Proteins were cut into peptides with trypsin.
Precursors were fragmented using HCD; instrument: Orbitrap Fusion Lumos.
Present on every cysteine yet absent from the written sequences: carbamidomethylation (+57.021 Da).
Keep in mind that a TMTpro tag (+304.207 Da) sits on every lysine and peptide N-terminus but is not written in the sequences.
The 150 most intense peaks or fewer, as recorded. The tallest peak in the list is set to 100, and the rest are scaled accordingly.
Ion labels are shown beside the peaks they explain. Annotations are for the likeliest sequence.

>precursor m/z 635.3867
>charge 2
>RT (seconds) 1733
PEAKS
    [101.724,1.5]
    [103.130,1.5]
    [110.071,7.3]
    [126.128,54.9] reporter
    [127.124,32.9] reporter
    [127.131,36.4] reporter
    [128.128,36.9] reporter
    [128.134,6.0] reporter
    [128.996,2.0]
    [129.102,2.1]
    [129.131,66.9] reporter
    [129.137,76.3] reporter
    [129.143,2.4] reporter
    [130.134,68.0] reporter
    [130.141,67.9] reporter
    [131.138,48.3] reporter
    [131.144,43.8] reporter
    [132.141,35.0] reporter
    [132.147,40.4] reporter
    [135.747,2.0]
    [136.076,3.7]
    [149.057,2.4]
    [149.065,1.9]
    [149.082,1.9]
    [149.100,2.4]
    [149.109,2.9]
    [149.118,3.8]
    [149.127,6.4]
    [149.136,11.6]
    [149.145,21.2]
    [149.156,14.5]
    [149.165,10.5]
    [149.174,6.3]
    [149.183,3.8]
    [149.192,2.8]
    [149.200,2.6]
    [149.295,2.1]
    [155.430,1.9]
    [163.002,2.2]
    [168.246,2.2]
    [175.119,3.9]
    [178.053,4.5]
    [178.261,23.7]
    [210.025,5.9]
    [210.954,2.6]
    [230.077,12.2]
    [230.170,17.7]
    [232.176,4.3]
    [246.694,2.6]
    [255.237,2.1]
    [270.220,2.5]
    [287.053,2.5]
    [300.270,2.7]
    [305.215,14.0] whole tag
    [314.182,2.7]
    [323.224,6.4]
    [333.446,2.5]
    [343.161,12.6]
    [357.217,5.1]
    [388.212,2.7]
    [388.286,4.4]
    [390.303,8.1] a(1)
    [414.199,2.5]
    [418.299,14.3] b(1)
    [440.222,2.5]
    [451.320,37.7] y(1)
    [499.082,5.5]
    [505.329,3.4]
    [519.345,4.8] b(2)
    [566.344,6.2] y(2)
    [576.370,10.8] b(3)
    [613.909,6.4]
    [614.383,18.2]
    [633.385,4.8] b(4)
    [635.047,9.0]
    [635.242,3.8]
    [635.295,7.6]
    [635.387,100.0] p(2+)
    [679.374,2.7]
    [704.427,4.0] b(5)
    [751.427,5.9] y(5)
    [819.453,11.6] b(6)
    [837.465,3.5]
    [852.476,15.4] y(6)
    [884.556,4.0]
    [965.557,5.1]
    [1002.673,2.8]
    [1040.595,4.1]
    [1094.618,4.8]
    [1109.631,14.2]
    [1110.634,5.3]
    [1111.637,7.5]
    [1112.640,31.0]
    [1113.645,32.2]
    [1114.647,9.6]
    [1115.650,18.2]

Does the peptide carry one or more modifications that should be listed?
No modification to report.

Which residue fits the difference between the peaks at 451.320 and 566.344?
Subtraction gives 115.024, which matches the residue mass of aspartate (D) (115.027).

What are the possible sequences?
1. LTGGADK, probability 99%

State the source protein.
Pre-mRNA-processing factor 19 (Prpf19, Q99KP6), residues 238 to 244 (other genes whose proteins hold it: 1).

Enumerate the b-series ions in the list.
b1, b2, b3, b4, b5 and b6.